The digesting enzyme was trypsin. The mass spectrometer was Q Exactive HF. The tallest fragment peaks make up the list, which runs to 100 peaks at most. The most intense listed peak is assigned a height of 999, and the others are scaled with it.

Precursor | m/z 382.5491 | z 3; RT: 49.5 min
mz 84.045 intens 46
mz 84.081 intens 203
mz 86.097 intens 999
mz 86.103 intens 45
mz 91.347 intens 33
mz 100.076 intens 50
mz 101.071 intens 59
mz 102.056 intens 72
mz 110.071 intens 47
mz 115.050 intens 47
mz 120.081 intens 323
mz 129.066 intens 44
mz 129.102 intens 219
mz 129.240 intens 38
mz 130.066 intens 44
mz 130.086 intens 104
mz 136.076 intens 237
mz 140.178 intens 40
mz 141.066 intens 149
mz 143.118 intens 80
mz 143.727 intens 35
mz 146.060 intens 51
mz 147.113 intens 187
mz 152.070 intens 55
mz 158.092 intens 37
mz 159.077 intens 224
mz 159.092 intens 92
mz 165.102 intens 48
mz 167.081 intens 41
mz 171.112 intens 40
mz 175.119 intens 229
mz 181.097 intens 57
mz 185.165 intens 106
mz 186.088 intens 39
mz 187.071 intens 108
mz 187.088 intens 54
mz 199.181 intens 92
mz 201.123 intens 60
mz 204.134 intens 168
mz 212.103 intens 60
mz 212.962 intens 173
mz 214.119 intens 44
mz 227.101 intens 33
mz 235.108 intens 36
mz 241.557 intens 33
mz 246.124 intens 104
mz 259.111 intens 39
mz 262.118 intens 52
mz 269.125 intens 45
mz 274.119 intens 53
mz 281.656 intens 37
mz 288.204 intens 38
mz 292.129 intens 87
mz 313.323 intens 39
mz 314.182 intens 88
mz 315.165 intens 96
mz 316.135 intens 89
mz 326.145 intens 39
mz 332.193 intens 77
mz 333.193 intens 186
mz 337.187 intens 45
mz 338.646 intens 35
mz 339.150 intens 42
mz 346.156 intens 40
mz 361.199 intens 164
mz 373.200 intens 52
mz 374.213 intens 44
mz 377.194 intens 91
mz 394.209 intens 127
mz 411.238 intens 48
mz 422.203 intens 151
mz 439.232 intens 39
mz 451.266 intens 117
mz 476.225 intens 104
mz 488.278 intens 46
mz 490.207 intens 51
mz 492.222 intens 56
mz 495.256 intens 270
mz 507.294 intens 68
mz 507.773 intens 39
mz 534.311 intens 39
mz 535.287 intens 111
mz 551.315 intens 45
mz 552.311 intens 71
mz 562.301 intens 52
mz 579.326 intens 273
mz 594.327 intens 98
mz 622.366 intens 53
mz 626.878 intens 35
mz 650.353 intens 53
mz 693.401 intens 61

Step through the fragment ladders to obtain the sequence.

Taking the precursor at m/z 382.5491 with its charge of 3+, we get a neutral mass of 1144.625 Da.

y series, reading in from the C-terminus, initial value water plus a proton (19.018):
y1 147.113: +128.095 = K
y2 204.134: +57.021 = G
y3 332.193: +128.059 = Q
y4 495.256: +163.063 = Y
y5 594.327: +99.071 = V
The gap from the last y ion to the whole peptide (MH+) is 551.31, which corresponds to an unresolved gap

Starting from a proton (1.007), the b series reads from the N-terminus:
b(n) 269.125: +268.118 = a gap (could be H + M, in either order)
b(n) 326.145: +57.020 = G
b(n) 439.232: +113.087 = L/I
b(n) 552.311: +113.079 = L/I

Reading, N- to C-terminus: (268.118 Da)GLLVYQGK (unresolved stretches are given as masses). Mass does not tell L from I, so L stands for either.

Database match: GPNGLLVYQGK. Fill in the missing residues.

Gap 268.118 -> GPN (268.117)
The peptide's calculated mass is 1144.624 Da.

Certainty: 99%
Marked peaks: 84.045 = immonium Q-NH3 | 84.081 = immonium K-NH3 | 86.097 = immonium L/I | 101.071 = immonium Q | 129.102 = y1-H2O | 130.086 = y1-NH3 | 136.076 = immonium Y | 147.113 = y1 | 204.134 = y2 | 269.125 = b3 | 314.182 = y3-H2O | 315.165 = y3-NH3 | 326.145 = b4 | 332.193 = y3 | 411.238 = a5 | 422.203 = b5-NH3 | 439.232 = b5 | 495.256 = y4 | 535.287 = b6-NH3 | 552.311 = b6 | 594.327 = y5